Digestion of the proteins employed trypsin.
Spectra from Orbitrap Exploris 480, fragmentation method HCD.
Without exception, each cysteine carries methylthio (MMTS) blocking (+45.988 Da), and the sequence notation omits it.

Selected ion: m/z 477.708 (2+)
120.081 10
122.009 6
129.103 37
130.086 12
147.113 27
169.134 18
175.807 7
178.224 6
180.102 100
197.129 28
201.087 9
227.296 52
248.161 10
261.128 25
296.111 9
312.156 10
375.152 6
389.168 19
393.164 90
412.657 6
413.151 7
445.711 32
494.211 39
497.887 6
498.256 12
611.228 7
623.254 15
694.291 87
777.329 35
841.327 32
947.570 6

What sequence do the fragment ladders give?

Neutral precursor mass: 953.401 Da, from m/z 477.708 at charge 2+.

Beginning at water plus a proton (19.018), read the y ions from the C-terminus:
y1 147.113: +128.095 = K
y2 296.111: +148.998 = C(+45.99)
y3 393.164: +97.053 = P
y4 494.211: +101.047 = T
y5 623.254: +129.043 = E
y6 694.291: +71.037 = A
y7 841.327: +147.036 = M(+15.99)
Interval from the last y ion to the full peptide (MH+): 113.08 = L/I

This spectrum was matched to LM[+15.9949]AETPCK, which has a computed mass of 953.402 Da. Note that the steps do not separate L from I.

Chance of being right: 99%
Interpreted peaks:
129.103 y1-H2O
130.086 y1-NH3
147.113 y1
197.129 b2-CH4SO
201.087 internal AE
261.128 b2
296.111 y2
375.152 y3-H2O
393.164 y3
412.657 y7-NH3^2+
445.711 parent-CH4SO^2+
494.211 y4
498.256 b5-CH4SO
623.254 y5
694.291 y6
777.329 y7-CH4SO
841.327 y7